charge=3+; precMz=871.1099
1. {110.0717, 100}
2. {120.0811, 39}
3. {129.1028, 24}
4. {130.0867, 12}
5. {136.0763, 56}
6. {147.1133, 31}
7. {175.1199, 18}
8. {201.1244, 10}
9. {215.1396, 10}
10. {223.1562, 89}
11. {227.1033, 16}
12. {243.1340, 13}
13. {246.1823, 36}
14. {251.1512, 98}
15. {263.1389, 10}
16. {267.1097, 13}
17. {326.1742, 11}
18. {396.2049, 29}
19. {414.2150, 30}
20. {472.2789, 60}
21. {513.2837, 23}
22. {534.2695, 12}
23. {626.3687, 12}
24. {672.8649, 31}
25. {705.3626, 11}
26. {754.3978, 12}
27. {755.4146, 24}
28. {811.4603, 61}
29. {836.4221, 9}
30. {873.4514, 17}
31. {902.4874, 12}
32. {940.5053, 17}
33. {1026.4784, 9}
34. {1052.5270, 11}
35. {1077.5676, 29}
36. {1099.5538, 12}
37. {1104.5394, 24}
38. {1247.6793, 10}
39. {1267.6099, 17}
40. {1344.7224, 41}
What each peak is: none made
ID: unidentified

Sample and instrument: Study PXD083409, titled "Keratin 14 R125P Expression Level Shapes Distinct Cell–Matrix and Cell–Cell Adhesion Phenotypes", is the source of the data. Source organism: Homo sapiens. The sample: material: integrin adhesion complexes from keratinocytes; time: 72 h culture; extract: DTBP-crosslinked integrin adhesion complex isolation, in-gel trypsin digestion. enzyme=trypsin. Mass spectrometer used: Q Exactive HF.